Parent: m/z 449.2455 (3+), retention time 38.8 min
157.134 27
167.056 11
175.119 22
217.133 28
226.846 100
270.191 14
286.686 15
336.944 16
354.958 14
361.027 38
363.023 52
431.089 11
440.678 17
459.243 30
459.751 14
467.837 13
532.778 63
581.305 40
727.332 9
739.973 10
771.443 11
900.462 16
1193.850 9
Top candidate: LAPFSEELRQR [near certain, 99%]
Elemental formula: C59H96N18O18 | Explained intensity: 37% | Cleavages seen: 5 of 10 | Protein match: Apolipoprotein A-I (APOA1, A0A9L0RR06) | Position in protein: 171-181 | Protein's organism: Equus caballus | Observed mass: 1344.715 Da | Cleavage: one end was not made by the enzyme | Residues whose order the peaks leave open: L1-A2, S5-E7, L8-Q10
Assigned peaks:
a2: 157.134
y1: 175.119
y4++: 286.686
y7++: 459.243
y8++: 532.778
y9++: 581.305
y7-NH3: 900.462

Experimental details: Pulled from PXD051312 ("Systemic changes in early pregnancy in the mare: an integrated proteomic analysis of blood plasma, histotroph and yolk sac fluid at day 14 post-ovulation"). Species of origin: Equus caballus. The sample: health: non-pregnant; time: day 14 post-ovulation. Digest: trypsin. Fragmentation mode: HCD.